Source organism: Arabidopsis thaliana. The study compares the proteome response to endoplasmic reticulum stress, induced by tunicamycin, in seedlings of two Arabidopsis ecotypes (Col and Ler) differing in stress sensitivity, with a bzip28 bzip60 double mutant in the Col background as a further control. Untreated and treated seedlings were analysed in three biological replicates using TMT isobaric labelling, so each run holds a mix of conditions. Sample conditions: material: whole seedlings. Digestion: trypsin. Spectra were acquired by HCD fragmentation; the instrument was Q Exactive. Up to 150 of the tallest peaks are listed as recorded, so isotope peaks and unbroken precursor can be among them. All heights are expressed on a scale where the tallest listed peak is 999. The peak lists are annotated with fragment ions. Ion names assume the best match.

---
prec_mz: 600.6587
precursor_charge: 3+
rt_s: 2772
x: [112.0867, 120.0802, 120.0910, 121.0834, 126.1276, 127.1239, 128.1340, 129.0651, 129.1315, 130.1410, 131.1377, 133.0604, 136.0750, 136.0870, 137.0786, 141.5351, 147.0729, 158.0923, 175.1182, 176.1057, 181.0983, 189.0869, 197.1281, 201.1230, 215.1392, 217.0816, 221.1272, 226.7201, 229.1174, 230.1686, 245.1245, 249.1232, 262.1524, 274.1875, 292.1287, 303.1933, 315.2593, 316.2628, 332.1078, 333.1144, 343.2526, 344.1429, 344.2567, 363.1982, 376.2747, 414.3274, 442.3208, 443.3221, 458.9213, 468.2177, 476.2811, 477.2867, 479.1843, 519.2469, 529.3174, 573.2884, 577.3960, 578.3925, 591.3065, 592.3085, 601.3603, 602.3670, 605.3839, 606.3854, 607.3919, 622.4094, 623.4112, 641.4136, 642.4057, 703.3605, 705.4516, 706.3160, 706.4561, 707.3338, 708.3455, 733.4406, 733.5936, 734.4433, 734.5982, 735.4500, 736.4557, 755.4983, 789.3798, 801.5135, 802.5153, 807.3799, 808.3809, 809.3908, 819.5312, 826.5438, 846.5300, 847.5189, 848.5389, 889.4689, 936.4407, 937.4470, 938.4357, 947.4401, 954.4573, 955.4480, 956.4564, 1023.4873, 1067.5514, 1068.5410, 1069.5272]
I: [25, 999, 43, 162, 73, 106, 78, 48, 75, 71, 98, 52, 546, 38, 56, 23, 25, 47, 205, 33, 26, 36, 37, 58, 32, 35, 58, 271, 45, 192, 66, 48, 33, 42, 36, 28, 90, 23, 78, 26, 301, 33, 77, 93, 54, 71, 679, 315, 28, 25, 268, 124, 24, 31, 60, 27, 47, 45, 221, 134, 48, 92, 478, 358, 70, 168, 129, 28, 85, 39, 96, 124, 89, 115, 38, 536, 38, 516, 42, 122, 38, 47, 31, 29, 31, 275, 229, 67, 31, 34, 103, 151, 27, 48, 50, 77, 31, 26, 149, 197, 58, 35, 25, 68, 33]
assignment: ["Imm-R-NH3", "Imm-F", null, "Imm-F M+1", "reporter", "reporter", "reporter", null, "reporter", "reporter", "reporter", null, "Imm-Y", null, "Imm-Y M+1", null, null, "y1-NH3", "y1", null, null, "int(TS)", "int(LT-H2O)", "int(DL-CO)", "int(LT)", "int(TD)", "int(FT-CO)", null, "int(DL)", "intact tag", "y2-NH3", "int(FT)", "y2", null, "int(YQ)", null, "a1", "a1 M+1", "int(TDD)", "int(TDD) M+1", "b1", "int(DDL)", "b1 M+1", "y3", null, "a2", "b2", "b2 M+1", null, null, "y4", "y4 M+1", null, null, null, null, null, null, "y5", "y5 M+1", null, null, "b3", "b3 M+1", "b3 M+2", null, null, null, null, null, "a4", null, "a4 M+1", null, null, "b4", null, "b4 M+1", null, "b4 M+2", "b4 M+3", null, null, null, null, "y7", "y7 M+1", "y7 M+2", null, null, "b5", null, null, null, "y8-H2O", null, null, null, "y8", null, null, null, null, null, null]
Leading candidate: (tmt)-LVYQLFTDDLTSR
Confidence in the match: 0.99
Next best: none
PTMs: a TMT 6/10/11-plex tag on the N-terminus
Explained intensity: 76%
Cleavages seen: 11 of 12
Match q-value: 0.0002
Neutral mass: 1798.954 Da
Residues the ladder does not order: T7-D8